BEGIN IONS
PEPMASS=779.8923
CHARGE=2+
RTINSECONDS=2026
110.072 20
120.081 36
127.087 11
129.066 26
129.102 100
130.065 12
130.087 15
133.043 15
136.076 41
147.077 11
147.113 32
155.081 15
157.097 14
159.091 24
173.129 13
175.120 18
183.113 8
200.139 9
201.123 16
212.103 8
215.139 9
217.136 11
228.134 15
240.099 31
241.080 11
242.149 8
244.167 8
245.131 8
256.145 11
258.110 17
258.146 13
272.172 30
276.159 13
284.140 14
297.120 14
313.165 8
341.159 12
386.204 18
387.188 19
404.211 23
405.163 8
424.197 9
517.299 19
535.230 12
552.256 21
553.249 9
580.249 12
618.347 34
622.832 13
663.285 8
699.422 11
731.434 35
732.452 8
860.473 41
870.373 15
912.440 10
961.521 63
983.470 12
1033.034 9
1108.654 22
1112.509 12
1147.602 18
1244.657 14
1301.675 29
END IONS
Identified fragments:
GP-CO internal 127.087
y1-H2O 129.102
y1-NH3 130.087
y1 147.113
GP internal 155.081
imm. W 159.091
LT internal 215.139
b2-H2O 240.099
b2-NH3 241.080
IQ internal 242.149
PW-CO internal 256.145
b2 258.110
y2-H2O 258.146
y2 276.159
PW internal 284.140
b3-H2O 297.120
GPW internal 341.159
y3-H2O 386.204
y3-NH3 387.188
y3 404.211
y4 517.299
b5-H2O 580.249
y5 618.347
y10++ 622.832
y6 731.434
y7 860.473
y8 961.521
y9 1147.602
y10 1244.657
y11 1301.675
Peptide matches:
- EQGPWTELTIQEK | 0.99
PTMs: none; Molecular formula: C69H107N17O24; Theoretical neutral mass: 1557.7675 Da; Precursor neutral mass: 1557.770 Da

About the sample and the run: Source species: Pocillopora acuta. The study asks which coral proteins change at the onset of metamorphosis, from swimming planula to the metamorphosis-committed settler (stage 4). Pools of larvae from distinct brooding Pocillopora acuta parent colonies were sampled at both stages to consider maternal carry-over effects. Recorded for this sample: material: whole larvae (pool of 10); time: stage 4 settler. The protease here was trypsin. Which instrument and fragmentation? Q Exactive HF and HCD.